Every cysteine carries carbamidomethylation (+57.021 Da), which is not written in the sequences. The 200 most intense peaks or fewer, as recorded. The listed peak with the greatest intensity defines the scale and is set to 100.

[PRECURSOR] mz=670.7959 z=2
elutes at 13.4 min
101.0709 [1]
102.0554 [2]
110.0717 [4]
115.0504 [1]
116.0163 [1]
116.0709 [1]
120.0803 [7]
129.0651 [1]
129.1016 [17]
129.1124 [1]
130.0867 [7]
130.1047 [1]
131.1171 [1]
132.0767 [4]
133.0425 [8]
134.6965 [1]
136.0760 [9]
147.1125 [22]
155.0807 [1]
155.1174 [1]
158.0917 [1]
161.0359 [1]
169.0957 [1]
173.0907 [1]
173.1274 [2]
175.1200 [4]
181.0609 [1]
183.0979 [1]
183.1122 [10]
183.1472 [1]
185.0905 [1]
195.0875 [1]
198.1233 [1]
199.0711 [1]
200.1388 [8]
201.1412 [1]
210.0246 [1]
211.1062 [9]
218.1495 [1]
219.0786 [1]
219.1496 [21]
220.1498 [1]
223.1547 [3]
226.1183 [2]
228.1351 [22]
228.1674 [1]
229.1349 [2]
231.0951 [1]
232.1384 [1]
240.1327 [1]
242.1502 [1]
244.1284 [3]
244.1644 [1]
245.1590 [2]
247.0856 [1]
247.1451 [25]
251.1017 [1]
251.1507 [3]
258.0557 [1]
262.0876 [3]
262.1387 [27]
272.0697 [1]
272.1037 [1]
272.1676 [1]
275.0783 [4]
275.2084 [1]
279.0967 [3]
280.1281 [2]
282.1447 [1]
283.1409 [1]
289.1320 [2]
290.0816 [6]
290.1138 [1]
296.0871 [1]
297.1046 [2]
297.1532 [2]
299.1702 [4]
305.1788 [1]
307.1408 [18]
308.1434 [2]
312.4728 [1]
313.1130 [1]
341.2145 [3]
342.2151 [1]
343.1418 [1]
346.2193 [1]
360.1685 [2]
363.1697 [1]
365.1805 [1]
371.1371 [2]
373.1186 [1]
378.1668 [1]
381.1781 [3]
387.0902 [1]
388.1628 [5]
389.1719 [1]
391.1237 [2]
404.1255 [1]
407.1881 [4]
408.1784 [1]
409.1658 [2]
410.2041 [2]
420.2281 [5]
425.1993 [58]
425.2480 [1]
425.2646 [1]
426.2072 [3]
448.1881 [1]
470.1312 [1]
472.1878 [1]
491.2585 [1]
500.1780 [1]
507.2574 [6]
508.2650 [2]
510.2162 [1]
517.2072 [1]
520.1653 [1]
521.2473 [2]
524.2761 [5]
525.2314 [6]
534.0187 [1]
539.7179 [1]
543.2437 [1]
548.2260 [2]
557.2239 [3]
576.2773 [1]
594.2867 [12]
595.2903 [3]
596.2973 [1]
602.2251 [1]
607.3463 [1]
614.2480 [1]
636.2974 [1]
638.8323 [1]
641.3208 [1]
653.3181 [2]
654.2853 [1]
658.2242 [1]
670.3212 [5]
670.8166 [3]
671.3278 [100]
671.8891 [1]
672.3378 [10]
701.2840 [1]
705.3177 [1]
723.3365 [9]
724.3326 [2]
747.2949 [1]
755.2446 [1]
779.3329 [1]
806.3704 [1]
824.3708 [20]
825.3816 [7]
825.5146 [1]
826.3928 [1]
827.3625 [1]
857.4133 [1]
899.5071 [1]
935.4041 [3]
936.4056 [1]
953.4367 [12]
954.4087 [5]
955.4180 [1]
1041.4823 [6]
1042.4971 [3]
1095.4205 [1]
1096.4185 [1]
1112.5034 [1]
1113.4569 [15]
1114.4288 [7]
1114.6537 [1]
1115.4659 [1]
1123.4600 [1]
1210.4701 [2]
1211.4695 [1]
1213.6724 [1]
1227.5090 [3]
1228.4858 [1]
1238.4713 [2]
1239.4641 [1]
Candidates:
1) LNCETESSLCK (prob. 50%)
2) INCETESSLCK (prob. 50%)
Measured neutral mass: 1339.577 Da
Interpreted peaks (top candidate): 102.06: immonium E | 129.10: y1-H2O | 130.09: y1-NH3 | 130.10: y1-H2O M+1 | 133.04: immonium C(cam) | 147.11: y1 | 200.14: a2 | 201.14: a2 M+1 | 211.11: b2-NH3 | 228.14: b2 | 289.13: y5-NH3²⁺ | 290.11: y2-NH3 | 307.14: y2 | 308.14: y2 M+1 | 360.17: a3 | 371.14: b3-NH3 | 373.12: int(CET-H2O) | 388.16: b3 | 391.12: int(CET) | 404.13: int(NCE) | 420.23: y3 | 448.19: int(SSLC) | 500.18: b4-NH3 | 507.26: y4 | 508.27: y4 M+1 | 517.21: b4 | 520.17: int(CETE) | 548.23: y9-H2O²⁺ | 557.22: y9²⁺ | 576.28: y5-H2O | 594.29: y5 | 595.29: y5 M+1 | 596.30: y5 M+2 | 614.25: y10²⁺ | 705.32: y6-H2O | 723.34: y6 | 747.29: b6 | 806.37: y7-H2O | 824.37: y7 | 825.38: y7 M+1 | 935.40: y8-H2O | 936.41: y8-H2O M+1 | 953.44: y8 | 1095.42: y9-H2O | 1096.42: y9-H2O M+1 | 1113.46: y9 | 1210.47: y10-NH3 | 1211.47: y10-NH3 M+1 | 1227.51: y10

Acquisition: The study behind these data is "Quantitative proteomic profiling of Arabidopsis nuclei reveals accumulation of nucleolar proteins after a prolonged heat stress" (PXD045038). The biological source of the sample is Arabidopsis thaliana. Conditions of this sample: strain: Col-0; material: seedling nuclei; time: 15-day-old seedlings; medium: MS medium with 1% sucrose; extract: nuclear protein extract. enzyme=trypsin. Measured on Q Exactive Plus.